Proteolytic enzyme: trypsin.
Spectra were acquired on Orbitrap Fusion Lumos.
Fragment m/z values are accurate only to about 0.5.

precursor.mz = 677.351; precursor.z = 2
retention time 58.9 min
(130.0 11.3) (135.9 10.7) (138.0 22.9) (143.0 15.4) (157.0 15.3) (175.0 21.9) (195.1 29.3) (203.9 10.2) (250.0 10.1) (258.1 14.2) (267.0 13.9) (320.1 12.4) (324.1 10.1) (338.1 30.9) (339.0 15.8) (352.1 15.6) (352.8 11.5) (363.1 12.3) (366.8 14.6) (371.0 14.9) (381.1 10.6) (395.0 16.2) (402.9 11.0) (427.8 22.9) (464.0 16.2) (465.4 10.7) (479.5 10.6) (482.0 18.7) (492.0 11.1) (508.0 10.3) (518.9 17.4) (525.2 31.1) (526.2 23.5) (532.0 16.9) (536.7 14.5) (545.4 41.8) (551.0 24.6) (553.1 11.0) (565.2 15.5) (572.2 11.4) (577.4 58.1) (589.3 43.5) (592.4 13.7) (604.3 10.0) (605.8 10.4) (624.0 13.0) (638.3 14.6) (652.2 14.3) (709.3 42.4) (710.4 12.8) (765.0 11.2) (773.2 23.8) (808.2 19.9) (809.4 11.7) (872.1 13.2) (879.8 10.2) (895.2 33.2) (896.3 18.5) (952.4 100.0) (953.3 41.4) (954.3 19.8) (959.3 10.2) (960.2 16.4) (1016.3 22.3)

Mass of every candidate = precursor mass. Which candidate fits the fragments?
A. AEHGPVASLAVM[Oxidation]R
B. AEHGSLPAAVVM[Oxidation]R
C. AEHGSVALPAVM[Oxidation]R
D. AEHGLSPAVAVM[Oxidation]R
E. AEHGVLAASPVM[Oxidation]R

Choice C (AEHGSVALPAVM[Oxidation]R). Match counts for b and y ions: 8 for A, 8 for B, 14 for C, 8 for D and 8 for E.

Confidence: very strong, 99%
Explained peaks: 157.0 -> y1-H2O, 175.0 -> y1, 320.1 -> b3-H2O, 338.1 -> b3, 395.0 -> b4, 464.0 -> b5-H2O, 482.0 -> b5, 492.0 -> y4, 572.2 -> y5-NH3, 577.4 -> y11^2+, 589.3 -> y5, 652.2 -> b7, 773.2 -> y7, 959.3 -> y9, 1016.3 -> y10